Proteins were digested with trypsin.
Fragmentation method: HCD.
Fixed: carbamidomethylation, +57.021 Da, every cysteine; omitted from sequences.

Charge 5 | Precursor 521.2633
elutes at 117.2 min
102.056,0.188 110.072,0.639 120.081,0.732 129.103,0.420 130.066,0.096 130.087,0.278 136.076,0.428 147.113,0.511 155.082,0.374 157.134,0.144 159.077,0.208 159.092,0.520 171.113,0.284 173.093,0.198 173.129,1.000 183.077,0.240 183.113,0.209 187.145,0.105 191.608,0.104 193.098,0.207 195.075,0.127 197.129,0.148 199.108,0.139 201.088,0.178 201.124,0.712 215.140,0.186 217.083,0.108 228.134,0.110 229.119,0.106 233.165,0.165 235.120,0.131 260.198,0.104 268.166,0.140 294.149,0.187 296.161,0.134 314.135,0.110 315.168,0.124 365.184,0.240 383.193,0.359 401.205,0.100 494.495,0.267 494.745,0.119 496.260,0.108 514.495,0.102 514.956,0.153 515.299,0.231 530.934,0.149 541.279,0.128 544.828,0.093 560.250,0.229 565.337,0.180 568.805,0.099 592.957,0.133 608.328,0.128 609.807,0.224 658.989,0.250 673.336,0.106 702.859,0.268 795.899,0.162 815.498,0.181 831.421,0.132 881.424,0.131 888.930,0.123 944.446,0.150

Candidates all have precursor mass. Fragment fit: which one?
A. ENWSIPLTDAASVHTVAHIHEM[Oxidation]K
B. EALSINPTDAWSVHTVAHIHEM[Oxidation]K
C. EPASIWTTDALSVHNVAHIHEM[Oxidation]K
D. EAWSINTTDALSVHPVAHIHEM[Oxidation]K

The answer is EALSINPTDAWSVHTVAHIHEM[Oxidation]K, option B.

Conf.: 99%
Marked peaks: 147.113 [y1], 294.149 [y2], 560.250 [y4], 673.336 [y5], 881.424 [y7], 541.279 [y9++], 609.807 [y10++], 702.859 [y12++], 795.899 [y13++], 530.934 [y13+++], 831.421 [y14++], 888.930 [y15++], 592.957 [y15+++], 658.989 [y17+++], 201.088 [b2], 401.205 [b4], 129.103 [y1-H2O], 130.087 [y1-NH3], 183.077 [b2-H2O], 296.161 [b3-H2O], 383.193 [b4-H2O], 102.056 [a1], 173.093 [a2], 314.135 [PTD internal], 315.168 [SIN internal], 110.072 [imm. H], 159.092 [imm. W]